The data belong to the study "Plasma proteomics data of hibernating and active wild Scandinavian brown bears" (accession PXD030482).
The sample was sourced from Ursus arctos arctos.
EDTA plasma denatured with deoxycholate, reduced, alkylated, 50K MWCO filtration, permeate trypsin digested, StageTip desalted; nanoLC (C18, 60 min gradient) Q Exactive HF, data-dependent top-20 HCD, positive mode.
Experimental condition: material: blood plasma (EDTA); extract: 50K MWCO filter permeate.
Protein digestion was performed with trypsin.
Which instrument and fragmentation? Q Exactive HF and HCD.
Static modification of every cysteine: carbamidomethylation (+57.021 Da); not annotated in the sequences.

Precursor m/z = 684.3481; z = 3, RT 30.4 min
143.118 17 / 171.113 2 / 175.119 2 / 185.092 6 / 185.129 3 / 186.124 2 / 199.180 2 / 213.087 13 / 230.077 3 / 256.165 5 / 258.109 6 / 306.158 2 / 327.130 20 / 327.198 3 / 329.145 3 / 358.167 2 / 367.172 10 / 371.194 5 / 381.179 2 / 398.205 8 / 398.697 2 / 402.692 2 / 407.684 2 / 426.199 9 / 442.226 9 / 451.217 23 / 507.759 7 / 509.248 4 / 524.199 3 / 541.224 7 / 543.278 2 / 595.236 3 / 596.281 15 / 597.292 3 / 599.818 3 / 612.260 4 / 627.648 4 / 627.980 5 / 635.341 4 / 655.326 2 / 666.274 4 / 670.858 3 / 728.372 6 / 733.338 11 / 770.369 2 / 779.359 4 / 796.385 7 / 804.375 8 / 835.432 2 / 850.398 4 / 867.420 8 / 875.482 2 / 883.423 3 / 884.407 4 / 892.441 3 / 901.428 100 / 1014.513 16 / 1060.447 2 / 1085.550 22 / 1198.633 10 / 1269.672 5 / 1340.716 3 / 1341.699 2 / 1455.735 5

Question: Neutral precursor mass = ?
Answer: 2050.022 Da, found by subtracting 1.00728 from the m/z and multiplying the difference by 3.

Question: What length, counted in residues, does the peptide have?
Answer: The peptide has 20 residues.

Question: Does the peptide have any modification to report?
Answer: Negative.

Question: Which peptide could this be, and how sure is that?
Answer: GIPDNVDAALALPAHSYNGR (very strong)

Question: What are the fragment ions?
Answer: 143.118 -> a2; 171.113 -> b2; 175.119 -> y1; 185.092 -> int. PD-CO; 185.129 -> int. AL; 213.087 -> int. PD; 230.077 -> int. DN; 256.165 -> int. AAL; 258.109 -> int. DAA; 306.158 -> int. PAH; 327.130 -> int. PDN; 329.145 -> int. DNV; 358.167 -> y6-H2O^2; 367.172 -> y6^2; 371.194 -> int. DAAL; 402.692 -> y7^2; 426.199 -> int. PDNV; 451.217 -> y8^2; 507.759 -> y9^2; 509.248 -> y4; 541.224 -> int. PDNVD; 543.278 -> y10^2; 596.281 -> y5; 599.818 -> y11^2; 612.260 -> int. PDNVDA; 627.648 -> y18^3; 627.980 -> y18^3 isotope; 635.341 -> y12^2; 670.858 -> y13^2; 733.338 -> y6; 804.375 -> y7; 883.423 -> y8-H2O; 884.407 -> y8-NH3; 892.441 -> y17^2; 901.428 -> y8; 1014.513 -> y9; 1085.550 -> y10; 1198.633 -> y11; 1269.672 -> y12; 1340.716 -> y13